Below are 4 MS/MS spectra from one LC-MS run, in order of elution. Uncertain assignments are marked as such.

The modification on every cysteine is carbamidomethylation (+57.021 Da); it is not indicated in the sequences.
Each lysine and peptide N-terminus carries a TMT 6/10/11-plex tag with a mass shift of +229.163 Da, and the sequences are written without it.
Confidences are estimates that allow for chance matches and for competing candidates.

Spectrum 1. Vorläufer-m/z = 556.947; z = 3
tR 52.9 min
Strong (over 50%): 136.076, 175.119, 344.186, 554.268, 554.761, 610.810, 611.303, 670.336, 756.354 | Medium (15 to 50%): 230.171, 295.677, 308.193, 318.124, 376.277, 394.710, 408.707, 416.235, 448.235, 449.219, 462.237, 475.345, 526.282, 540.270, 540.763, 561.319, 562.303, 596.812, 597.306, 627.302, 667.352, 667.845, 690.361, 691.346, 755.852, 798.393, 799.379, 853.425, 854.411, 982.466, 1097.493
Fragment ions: 136.076 = imm. Y | 175.119 = y_1 | 230.171 = whole tag | 318.124 = y_2-NH3 | 344.186 = b_4^2+ | 408.707 = b_5^2+ | 416.235 = b_2 | 448.235 = y_3 | 554.761 = b_7^2+ | 561.319 = y_4 | 611.303 = b_8^2+ | 627.302 = y_9^2+ | 667.845 = b_9^2+ | 670.336 = b_4-NH3 | 690.361 = y_5 | 798.393 = b_5-H2O | 799.379 = b_5-NH3 | 853.425 = y_6 | 982.466 = y_7 | 1097.493 = y_8
ID: ADRDQ(deam)YELLCR
Conf.: very strong
PTMs: deamidation on Q5
Backbone bonds with an ion: 9 of 10
Precursor neutral mass: 1667.819 Da
Residues whose order the peaks leave open: A1-D2

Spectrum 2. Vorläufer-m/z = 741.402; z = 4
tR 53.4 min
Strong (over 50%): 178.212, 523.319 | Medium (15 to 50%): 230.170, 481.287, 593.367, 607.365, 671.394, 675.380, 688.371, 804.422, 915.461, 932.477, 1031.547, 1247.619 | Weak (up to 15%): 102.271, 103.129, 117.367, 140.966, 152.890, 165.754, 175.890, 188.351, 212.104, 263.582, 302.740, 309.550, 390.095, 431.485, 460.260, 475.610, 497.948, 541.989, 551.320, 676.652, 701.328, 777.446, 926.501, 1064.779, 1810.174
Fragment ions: 230.170 = whole tag | 460.260 = b_2 | 523.319 = b_5^2+ | 607.365 = b_7^2+ | 671.394 = b_8^2+ | 675.380 = y_6 | 688.371 = b_4 | 804.422 = y_7 | 915.461 = y_8-NH3 | 932.477 = y_8 | 1031.547 = y_9 | 1247.619 = y_11
ID: TEIDKPAQM(ox)QVTDVQENSISVR
Conf.: strong
PTMs: oxidation on M9
Backbone bonds with an ion: 10 of 21
Precursor neutral mass: 2961.579 Da
Residues whose order the peaks leave open: T1-E2, I3-D4, P6-A7, M9-V11, T12-D13, N17-R22

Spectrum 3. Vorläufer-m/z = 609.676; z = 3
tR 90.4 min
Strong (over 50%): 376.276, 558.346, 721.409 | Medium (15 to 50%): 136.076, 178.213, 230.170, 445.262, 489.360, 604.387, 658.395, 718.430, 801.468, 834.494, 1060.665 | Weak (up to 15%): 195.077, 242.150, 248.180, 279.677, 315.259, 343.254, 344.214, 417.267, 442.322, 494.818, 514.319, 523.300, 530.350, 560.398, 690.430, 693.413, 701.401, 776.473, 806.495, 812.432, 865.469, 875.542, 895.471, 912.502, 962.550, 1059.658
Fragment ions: 136.076 = imm. Y | 230.170 = whole tag | 242.150 = LQ internal | 344.214 = b_1 | 376.276 = y_1 | 417.267 = a_2 | 445.262 = b_2 | 489.360 = y_2 | 530.350 = a_3 | 558.346 = b_3 | 604.387 = y_3 | 693.413 = a_4 | 701.401 = y_4-NH3 | 718.430 = y_4 | 721.409 = b_4 | 801.468 = y_5-CH4SO | 806.495 = a_5 | 834.494 = b_5 | 865.469 = y_5 | 962.550 = b_6
ID: NTLYLQM(ox)NN(deam)LK
Conf.: very strong
PTMs: oxidation on M7 and deamidation on N9
Backbone bonds with an ion: 10 of 10
Precursor neutral mass: 1826.006 Da
Residues whose order the peaks leave open: none

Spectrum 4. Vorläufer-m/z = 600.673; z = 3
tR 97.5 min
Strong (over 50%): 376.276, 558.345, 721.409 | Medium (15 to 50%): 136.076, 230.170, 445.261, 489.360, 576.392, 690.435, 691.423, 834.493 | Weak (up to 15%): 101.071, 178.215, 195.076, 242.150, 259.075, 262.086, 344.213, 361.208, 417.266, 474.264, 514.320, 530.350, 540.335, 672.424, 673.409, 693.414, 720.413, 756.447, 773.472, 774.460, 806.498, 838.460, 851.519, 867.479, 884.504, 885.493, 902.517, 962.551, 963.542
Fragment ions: 101.071 = imm. Q | 136.076 = imm. Y | 230.170 = whole tag | 242.150 = LQ internal | 344.213 = b_1 | 376.276 = y_1 | 417.266 = a_2 | 445.261 = b_2 | 489.360 = y_2 | 530.350 = a_3 | 540.335 = b_3-H2O | 558.345 = b_3 | 576.392 = y_3 | 673.409 = y_4-H2O | 691.423 = y_4 | 693.414 = a_4 | 721.409 = b_4 | 774.460 = y_5-CH4SO | 806.498 = a_5 | 834.493 = b_5 | 838.460 = y_5 | 902.517 = y_6-CH4SO | 962.551 = b_6
ID: NTLYLQM(ox)DSLK
Conf.: weak
Lower-ranked matches: NTLYLQM(ox)N(deam)SLK [very weak]; NTLYLEM(ox)NSLK [very weak]
Different peptides fit this precursor.
Precursor neutral mass: 1798.997 Da

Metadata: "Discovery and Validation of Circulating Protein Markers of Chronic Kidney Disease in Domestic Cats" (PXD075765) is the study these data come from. The biological source of the sample is Felis catus. Automated serum protein digestion on a liquid handler; nano RP-LC (C18, 50 cm, 180 min) on Orbitrap Fusion Lumos, positive DDA with HCD; cohort 2 used Vanquish Neo and FAIMS Pro (CV -45/-60/-75 V). Digestion protease: trypsin. Instrument | Orbitrap Fusion Lumos.